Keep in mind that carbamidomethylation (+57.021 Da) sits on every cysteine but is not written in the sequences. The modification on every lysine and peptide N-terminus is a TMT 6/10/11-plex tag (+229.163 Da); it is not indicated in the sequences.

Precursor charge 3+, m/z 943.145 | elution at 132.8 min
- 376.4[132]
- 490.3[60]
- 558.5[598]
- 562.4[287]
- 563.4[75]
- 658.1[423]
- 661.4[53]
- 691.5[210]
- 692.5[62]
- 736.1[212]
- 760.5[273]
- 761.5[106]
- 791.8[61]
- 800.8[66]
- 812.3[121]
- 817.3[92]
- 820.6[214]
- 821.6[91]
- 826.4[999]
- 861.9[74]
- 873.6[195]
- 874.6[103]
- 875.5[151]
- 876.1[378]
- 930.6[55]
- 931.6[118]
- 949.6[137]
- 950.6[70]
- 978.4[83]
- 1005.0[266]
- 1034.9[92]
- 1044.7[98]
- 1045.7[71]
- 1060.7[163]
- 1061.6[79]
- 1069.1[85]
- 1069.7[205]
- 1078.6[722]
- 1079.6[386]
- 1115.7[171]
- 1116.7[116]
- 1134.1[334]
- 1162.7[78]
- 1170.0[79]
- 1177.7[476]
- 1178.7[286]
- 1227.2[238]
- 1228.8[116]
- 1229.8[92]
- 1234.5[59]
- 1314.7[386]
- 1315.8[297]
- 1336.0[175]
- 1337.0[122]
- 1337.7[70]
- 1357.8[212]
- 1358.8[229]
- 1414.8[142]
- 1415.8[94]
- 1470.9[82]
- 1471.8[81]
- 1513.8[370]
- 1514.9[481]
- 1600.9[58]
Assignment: MENGVLGNALEGVHVEEEEGEK
P(correct): 99%
Modifications: only the fixed ones
Chemical formula: C114[13C]8H197N29[15N]2O43S
Theoretical neutral mass: 2826.4111 Da
Cleavages seen: 18 of 21
Protein's organism: Homo sapiens
Neutral mass: 2826.413 Da
Marked peaks:
| m/z | ion |
|---|---|
| 376.4 | y1 |
| 490.3 | b2 |
| 558.5 | b9++ |
| 562.4 | y3 |
| 563.4 | y3 iso1 |
| 658.1 | y9++ |
| 661.4 | b4 |
| 691.5 | y4 |
| 692.5 | y4 iso1 |
| 736.1 | y11++ |
| 760.5 | b5 |
| 761.5 | b5 iso1 |
| 800.8 | y12++ |
| 820.6 | y5 |
| 821.6 | y5 iso1 |
| 826.4 | b14++ |
| 873.6 | b6 |
| 874.6 | b6 iso1 |
| 875.5 | b15++ |
| 930.6 | b7 |
| 949.6 | y6 or y15++ |
| 978.4 | y16++ |
| 1005.0 | b17++ |
| 1034.9 | y17++ |
| 1044.7 | b8 |
| 1045.7 | b8 iso1 |
| 1069.1 | b18++ |
| 1078.6 | y7 |
| 1079.6 | y7 iso1 |
| 1115.7 | b9 |
| 1116.7 | b9 iso1 |
| 1170.0 | y20++ |
| 1177.7 | y8 |
| 1178.7 | y8 iso1 |
| 1228.8 | b10 |
| 1229.8 | b10 iso1 |
| 1234.5 | y21++ |
| 1314.7 | y9 |
| 1315.8 | y9 iso1 |
| 1357.8 | b11 |
| 1414.8 | b12 |
| 1415.8 | b12 iso1 |
| 1470.9 | y11 |
| 1471.8 | y11 iso1 |
| 1513.8 | b13 |

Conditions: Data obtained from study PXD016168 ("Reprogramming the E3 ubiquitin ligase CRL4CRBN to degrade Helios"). The sample analysed here came from Homo sapiens. Recorded for this sample: run type: fraction series; strain: Jurkat; material: cells; health: T-cell acute lymphoblastic leukemia cell line; time: 4 hours; tmt channels: vehicle (DMSO) x3, ALV1 1 µM, ALV2 1 µM; fraction: 12. For digestion, trypsin was used. MS2 spectra: CID, acquired on Orbitrap Fusion Lumos. Fragments were measured at unit resolution, so match them within 0.5 m/z.